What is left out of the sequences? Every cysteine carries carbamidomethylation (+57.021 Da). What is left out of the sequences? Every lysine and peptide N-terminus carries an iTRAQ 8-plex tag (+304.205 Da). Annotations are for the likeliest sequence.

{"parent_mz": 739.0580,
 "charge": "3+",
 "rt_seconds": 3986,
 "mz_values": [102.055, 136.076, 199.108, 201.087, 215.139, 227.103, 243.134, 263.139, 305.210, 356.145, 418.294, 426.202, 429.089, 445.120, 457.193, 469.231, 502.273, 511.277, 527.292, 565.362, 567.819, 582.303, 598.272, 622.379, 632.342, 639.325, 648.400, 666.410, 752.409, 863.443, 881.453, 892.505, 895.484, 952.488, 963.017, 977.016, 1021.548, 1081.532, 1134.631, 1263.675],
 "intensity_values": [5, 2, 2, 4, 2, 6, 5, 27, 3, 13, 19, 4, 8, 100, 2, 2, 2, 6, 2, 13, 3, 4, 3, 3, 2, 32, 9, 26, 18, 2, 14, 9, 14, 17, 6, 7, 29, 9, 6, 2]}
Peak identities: y(2) +PF at 263.14 | y(3) +Y at 426.20 | y(4) +R at 582.30 | y(5) +G at 639.33 | y(6) +I at 752.41 | y(7) +E at 881.45 | y(8) +A at 952.49 | y(9) +E at 1081.53 | b(1) +I at 418.29 | b(2) +F at 565.36 | b(3) +T at 666.41 | b(5) +PE at 892.51 | b(6) +E at 1021.55 | b(7) +L at 1134.63 | b(8) +E at 1263.68 | b(13)++ at 895.48 | b(14)++ +Y at 977.02 | y(7)-H2O at 863.44 | b(3)-H2O at 648.40 | TP internal at 199.11 | EA internal at 201.09 | EL-CO internal at 215.14 | PE internal at 227.10 | EL internal at 243.13 | PEE internal at 356.15 | TPEE internal at 457.19 | PEEL internal at 469.23 | PEELE internal at 598.27 | E immonium at 102.06 | Y immonium at 136.08 | intact tag at 305.21
Ranked matches: {"IFTPEELEAEIGRYPF": "secure"}
Modified residues: only the fixed ones | Monoisotopic mass: 2214.1515 Da | Cleavages seen: 13 of 15 | Specificity: one end was not made by the enzyme | Residues whose order the peaks leave open: P4-E5, P15-F16

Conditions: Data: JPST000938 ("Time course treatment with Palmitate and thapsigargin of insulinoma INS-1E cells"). The origin of the sample is Rattus rattus. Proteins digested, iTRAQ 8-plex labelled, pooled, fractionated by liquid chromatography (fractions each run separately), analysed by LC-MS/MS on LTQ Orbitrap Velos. Conditions of this sample: material: INS-1E insulinoma cells; strain: INS-1E. Peptides were generated by digestion with trypsin. Peptides were fragmented with HCD and the spectra were recorded on LTQ Orbitrap Velos.